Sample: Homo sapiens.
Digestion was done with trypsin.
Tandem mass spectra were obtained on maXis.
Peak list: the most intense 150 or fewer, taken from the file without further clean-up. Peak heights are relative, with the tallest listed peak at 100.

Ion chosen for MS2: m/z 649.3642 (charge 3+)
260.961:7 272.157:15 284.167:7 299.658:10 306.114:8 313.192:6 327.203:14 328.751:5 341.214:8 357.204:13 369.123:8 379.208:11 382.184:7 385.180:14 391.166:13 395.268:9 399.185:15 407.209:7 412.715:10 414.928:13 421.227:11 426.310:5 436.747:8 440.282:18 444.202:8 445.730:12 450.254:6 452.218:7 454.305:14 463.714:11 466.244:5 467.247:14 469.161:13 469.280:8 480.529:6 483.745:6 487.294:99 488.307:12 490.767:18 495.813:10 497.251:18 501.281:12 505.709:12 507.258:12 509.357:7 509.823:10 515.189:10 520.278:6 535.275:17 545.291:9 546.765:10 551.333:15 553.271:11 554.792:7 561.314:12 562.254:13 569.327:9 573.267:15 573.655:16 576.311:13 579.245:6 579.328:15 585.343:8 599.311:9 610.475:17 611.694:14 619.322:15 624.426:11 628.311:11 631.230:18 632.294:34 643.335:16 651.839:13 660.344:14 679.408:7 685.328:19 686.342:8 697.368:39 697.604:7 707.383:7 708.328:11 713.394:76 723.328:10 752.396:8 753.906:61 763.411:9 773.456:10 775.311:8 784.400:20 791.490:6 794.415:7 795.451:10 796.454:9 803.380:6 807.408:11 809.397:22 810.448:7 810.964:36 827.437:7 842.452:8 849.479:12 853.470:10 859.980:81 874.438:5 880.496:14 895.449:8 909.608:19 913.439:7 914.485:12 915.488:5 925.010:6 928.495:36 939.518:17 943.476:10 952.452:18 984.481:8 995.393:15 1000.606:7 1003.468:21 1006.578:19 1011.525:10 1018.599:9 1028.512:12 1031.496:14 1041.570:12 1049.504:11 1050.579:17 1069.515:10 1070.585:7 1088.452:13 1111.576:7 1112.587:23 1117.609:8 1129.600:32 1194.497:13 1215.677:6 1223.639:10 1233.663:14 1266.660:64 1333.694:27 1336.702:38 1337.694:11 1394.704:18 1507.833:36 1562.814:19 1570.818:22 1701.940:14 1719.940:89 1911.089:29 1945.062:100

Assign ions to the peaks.
487.29 → y4
713.39 → y6
357.20 → y6^2+
421.23 → y7^2+
928.50 → y8
1041.57 → y9
1336.70 → y12
697.37 → y13^2+
753.91 → y14^2+
810.45 → y15^2+
859.98 → y16^2+
573.66 → y16^3+
327.20 → b3
440.28 → b4
1018.60 → b10
469.28 → y4-H2O
599.31 → y5-NH3
412.72 → y7-NH3^2+
1111.58 → y10-NH3
660.34 → y12-NH3^2+
1701.94 → y16-NH3
1000.61 → b10-H2O
1215.68 → b12-H2O
379.21 → int(LGAH)
452.22 → int(QPEP)
454.31 → int(QVLL)
1337.69 → y12 13C

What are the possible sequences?
VQVLLGAHSLSQPEPSKR
Certainty: near certain
Runners-up: none